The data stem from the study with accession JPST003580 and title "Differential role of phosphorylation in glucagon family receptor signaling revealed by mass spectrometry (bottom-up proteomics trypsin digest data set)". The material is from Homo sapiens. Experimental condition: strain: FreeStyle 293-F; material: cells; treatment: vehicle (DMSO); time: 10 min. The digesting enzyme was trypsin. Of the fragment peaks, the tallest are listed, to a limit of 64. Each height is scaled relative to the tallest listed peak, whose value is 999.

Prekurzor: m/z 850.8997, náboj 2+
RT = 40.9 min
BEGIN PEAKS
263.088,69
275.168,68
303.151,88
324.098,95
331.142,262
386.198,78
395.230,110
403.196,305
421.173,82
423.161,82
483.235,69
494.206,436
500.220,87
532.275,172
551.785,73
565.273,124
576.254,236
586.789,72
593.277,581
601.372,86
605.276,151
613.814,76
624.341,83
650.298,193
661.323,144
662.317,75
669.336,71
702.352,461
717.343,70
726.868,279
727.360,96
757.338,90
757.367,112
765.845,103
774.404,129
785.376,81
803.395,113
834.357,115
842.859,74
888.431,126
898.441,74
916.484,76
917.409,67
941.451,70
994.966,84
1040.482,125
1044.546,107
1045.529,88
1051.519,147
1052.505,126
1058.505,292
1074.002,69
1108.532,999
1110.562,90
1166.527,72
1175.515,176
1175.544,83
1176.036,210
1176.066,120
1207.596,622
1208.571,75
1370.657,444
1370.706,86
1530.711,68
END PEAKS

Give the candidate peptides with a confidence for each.
  [Carbamidomethyl]-LC[Carbamidomethyl]YVGYNIEQEQK (prob. 0.90)

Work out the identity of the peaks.
1108.53 = y9+, 1207.60 = y10+, 593.28 = b4+, 1370.66 = y11+, 494.21 = b3+, 331.14 = b2+, 650.30 = b5+, 532.28 = y4+, 1051.52 = y8+, 661.32 = y5+, 774.40 = y6+, 888.43 = y7+, 1040.48 = b8+, 757.37 = y6-NH3+, 765.85 = y12++, 757.34 = y12-NH3++, 303.15 = a2+, 386.20 = y3-H2O+, 1530.71 = y12+, 275.17 = y2+

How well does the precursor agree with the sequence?
-1.6 ppm, based on a calculated m/z of 850.9011.

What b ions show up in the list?
b2, b3, b4, b5 and b8.